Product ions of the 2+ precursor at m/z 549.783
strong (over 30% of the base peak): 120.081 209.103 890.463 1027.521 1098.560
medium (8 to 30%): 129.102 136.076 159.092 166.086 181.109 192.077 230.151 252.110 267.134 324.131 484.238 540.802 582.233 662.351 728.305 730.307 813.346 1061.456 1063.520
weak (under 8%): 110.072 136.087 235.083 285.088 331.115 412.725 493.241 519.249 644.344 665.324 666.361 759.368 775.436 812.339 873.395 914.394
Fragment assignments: 110.072 = Imm-H; 159.092 = Imm-W; 181.109 = a(2); 209.103 = b(2); 324.131 = b(3); 484.238 = b(8)++; 644.344 = y(5)-H2O; 662.351 = y(5); 666.361 = b(6); 775.436 = y(6); 890.463 = y(7); 1027.521 = y(8); 1098.560 = precursor
Proposed peptides:
1) AHDLTKWDL	firm, 99%
Modified residues: none | Molecular formula: C50H75N13O15 | Monoisotopic mass: 1097.5506 Da | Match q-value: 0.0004 | Protein: Cohesin subunit SA-1 (STAG1, Q8WVM7) | Position in protein: 704-712 | Protein's organism: Homo sapiens | Order taken from the database: T5-K6, W7-D8

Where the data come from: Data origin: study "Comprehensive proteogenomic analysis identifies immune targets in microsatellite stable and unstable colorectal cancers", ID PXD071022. Species sampled: Homo sapiens. Conditions of this sample: material: primary tumor tissue (colon); clinical group: colorectal adenocarcinoma; extract: HLA class I peptides (W6/32 immunoprecipitation). These are peptides measured without any protease digest. Note that the instrument was Orbitrap Ascend.